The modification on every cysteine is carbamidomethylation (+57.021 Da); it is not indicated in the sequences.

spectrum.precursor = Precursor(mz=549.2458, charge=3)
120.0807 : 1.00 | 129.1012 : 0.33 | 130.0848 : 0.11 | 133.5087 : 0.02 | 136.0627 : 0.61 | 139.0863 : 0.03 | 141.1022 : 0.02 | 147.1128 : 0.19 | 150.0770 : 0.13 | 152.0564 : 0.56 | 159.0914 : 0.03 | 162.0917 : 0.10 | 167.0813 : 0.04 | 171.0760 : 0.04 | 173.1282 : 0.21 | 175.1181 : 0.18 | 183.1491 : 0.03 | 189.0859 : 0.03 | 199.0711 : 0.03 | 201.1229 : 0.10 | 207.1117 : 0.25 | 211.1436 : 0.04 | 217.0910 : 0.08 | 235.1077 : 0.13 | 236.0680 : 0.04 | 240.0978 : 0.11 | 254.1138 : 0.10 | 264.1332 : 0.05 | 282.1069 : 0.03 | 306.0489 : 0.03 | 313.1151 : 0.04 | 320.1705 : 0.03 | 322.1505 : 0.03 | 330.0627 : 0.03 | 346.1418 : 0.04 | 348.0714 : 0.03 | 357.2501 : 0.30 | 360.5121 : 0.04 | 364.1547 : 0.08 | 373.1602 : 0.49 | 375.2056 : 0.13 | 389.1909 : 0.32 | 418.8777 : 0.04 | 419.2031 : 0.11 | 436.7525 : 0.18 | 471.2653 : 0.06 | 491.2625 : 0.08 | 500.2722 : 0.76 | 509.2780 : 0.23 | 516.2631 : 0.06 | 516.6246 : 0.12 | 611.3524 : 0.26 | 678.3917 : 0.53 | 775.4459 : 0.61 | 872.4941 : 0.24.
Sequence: FSEQDS[Phospho]PPPSHPLK, near certain
Theoretical neutral mass: 1644.7185 Da | Taxon: Homo sapiens | Order taken from the database: F1-S2, Q4-S6, P9-H11, P12-L13
Annotated peaks:
Imm-F 120.08
y(1)-H2O 129.10
y(1)-NH3 130.08
y(1) 147.11
a(2) 207.11
b(2) 235.11
int. PSH 322.15
b(3)-H2O 346.14
y(3) 357.25
b(3) 364.15
int. PPSH 419.20
y(8)^2 436.75
y(9)-H3PO4^2 471.27
y(6) 678.39
y(7) 775.45
y(8) 872.49

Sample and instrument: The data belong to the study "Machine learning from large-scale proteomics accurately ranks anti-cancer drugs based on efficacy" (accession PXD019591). Derived from Homo sapiens. The sample: material: cancer cell line. The proteins underwent trypsin digestion. Spectra from Q Exactive Plus.